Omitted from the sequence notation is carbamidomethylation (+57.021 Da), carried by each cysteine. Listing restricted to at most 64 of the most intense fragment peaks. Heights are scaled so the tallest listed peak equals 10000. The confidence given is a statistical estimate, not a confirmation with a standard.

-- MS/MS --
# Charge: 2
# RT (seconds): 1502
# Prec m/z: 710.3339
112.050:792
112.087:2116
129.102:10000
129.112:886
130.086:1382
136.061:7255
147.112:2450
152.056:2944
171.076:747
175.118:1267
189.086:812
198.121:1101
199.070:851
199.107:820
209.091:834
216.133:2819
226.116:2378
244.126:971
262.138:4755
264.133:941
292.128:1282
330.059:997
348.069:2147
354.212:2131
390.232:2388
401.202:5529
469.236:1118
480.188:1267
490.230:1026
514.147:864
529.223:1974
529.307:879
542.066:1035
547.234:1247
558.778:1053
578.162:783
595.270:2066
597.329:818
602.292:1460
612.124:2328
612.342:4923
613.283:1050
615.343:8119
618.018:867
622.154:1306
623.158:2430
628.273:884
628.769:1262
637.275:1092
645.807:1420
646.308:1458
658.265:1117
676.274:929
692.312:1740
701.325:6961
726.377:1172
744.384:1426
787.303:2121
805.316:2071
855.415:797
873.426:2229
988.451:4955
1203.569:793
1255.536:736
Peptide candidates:
1. ESSKDEEPQKDK | very high
PTMs: none
Monoisotopic mass: 1418.6525 Da
Bond coverage: 10 of 11
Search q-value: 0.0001
Source protein: Microtubule-associated protein 2 (Map2, P15146)
Order not fixed by the main ion series: P8-Q9
Fragment matches: [(129.102, "y1-H2O+"), (130.086, "y1-NH3+"), (147.112, "y1+"), (189.086, "a2+"), (198.121, "int. PQ-CO"), (199.070, "b2-H2O+"), (216.133, "int. SK"), (226.116, "int. PQ"), (244.126, "y2-H2O+"), (262.138, "y2+"), (354.212, "int. PQK"), (390.232, "y3+"), (469.236, "int. PQKD"), (529.223, "b5-H2O+"), (547.234, "b5+"), (558.778, "y9++"), (597.329, "y5-H2O+"), (602.292, "y10++"), (615.343, "y5+"), (628.273, "b11-H2O++"), (628.769, "b11-NH3++"), (637.275, "b11++"), (645.807, "y11++"), (646.308, "y11++ M+1"), (658.265, "b6-H2O+"), (676.274, "b6+"), (701.325, "precursor-H2O++"), (726.377, "y6-H2O+"), (744.384, "y6+"), (787.303, "b7-H2O+"), (805.316, "b7+"), (855.415, "y7-H2O+"), (873.426, "y7+"), (988.451, "y8+"), (1203.569, "y10+"), (1255.536, "b11-H2O+")]

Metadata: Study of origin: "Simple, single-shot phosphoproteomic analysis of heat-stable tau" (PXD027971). Organisms in this study: Macaca mulatta and Rattus norvegicus. Proteins were subjected to digestion with trypsin. MS used: Q Exactive.